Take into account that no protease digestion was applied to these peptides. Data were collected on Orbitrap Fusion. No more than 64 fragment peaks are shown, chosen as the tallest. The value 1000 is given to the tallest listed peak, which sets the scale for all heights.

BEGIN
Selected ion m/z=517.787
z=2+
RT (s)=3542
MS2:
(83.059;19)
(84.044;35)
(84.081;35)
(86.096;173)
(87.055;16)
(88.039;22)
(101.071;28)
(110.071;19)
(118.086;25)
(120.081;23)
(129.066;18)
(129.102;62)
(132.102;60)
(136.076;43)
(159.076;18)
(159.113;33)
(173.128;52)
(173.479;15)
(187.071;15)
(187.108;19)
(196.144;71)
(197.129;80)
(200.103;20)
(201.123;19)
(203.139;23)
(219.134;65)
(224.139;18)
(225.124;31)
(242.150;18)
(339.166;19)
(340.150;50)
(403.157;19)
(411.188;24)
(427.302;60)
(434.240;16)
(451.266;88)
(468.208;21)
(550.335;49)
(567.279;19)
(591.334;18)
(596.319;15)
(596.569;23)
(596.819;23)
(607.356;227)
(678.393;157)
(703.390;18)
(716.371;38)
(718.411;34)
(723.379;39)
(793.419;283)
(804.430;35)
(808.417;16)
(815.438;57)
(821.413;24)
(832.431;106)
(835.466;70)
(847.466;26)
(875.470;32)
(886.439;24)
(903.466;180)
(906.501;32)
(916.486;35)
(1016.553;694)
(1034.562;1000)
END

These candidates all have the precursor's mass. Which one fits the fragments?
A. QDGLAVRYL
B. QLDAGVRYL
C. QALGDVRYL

B, peptide QLDAGVRYL. Count of matched b and y ions: 5 for A, 9 for B and 7 for C.

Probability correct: 99%
Fragment assignments:
84.044	imm(Q-NH3)
86.096	imm(L/I)
88.039	imm(D)
101.071	a1
132.102	y1
136.076	imm(Y)
224.139	b2-H2O
225.124	b2-NH3
242.150	b2
339.166	b3-H2O
340.150	b3-NH3
411.188	b4-NH3
434.240	y3-NH3
451.266	y3
468.208	b5-NH3
550.335	y4
567.279	b6-NH3
607.356	y5
678.393	y6
723.379	b7-NH3
793.419	y7
875.470	a8
886.439	b8-NH3
903.466	b8
906.501	y8
1034.562	precursor